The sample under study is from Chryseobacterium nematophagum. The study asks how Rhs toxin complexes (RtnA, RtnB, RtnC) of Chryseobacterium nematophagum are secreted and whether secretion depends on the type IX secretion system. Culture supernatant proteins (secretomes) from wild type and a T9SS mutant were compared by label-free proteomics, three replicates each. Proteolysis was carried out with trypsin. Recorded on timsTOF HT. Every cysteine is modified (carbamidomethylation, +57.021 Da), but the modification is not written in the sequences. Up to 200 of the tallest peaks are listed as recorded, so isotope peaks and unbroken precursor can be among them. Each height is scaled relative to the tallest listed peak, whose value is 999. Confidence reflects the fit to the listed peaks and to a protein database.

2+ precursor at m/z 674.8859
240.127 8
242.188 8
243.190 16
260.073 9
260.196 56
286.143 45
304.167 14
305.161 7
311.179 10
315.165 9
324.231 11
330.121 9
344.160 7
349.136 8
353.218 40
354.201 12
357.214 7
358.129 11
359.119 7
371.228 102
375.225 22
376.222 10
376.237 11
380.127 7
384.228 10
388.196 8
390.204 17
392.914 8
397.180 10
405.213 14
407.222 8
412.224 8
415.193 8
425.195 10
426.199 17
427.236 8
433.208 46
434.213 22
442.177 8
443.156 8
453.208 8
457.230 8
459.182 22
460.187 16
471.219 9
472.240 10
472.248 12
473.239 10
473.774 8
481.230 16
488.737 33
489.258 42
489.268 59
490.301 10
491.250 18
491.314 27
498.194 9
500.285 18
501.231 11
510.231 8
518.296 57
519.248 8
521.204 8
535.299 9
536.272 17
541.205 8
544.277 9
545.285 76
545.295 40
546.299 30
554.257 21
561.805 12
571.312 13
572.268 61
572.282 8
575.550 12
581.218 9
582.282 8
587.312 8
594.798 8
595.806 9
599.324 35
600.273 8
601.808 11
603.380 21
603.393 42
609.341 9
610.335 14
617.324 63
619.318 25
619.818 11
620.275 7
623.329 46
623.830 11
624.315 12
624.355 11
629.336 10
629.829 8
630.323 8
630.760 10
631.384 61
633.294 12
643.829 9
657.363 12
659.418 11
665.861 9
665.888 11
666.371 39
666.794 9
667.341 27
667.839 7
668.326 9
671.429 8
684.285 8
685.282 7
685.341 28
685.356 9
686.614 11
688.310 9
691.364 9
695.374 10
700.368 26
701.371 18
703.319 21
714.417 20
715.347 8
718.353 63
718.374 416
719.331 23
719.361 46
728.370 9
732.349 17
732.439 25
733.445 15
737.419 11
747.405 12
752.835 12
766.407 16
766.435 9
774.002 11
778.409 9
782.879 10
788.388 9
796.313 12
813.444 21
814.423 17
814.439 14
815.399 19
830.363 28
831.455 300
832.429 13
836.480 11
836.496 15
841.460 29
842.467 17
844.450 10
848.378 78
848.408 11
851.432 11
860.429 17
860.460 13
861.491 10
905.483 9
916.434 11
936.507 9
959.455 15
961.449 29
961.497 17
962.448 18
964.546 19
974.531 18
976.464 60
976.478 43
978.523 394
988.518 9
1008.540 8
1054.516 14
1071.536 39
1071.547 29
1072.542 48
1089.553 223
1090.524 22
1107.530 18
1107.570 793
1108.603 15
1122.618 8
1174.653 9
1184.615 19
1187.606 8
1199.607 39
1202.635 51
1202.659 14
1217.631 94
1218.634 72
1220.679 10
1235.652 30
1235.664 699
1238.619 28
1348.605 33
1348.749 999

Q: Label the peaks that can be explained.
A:
* 260.20 = y2 +IK
* 375.23 = y3 +D
* 489.27 = y4 +N
* 617.32 = y5 +Q
* 718.37 = y6 +T
* 831.46 = y7 +L
* 978.52 = y8 +F
* 1107.57 = y9 +E
* 1235.66 = y10 +K
* 242.19 = b2 +IK
* 371.23 = b3 +E
* 518.30 = b4 +F
* 631.38 = b5 +L
* 732.44 = b6 +T
* 974.53 = b8 +QN
* 1089.55 = b9 +D
* 545.29 = b9²⁺
* 1202.64 = b10 +I
* 357.21 = y3-H2O
* 472.25 = y4-NH3
* 599.32 = y5-H2O
* 700.37 = y6-H2O
* 813.44 = y7-H2O
* 814.42 = y7-NH3
* 407.22 = y7-H2O²⁺
* 961.50 = y8-NH3
* 1090.52 = y9-NH3
* 1217.63 = y10-H2O
* 609.34 = y10-H2O²⁺
* 353.22 = b3-H2O
* 354.20 = b3-NH3
* 500.29 = b4-H2O
* 714.42 = b6-H2O
* 1071.55 = b9-H2O
* 1072.54 = b9-NH3
* 536.27 = b9-H2O²⁺
* 1184.62 = b10-H2O
* 490.30 = a4
* 1174.65 = a10
* 665.86 = precursor-H2O²⁺
* 666.37 = precursor-NH3²⁺
* 1348.75 = precursor
* 344.16 = int. TQN
* 390.20 = int. EFL
* 405.21 = int. KEF
* 459.18 = int. TQND
* 471.22 = int. QNDI
* 491.25 = int. EFLT
* 701.37 = y6-H2O+i
* 733.45 = b6+i
* 1218.63 = y10-H2O+i

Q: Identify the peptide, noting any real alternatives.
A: IKEFLTQNDIK
Estimated confidence: very likely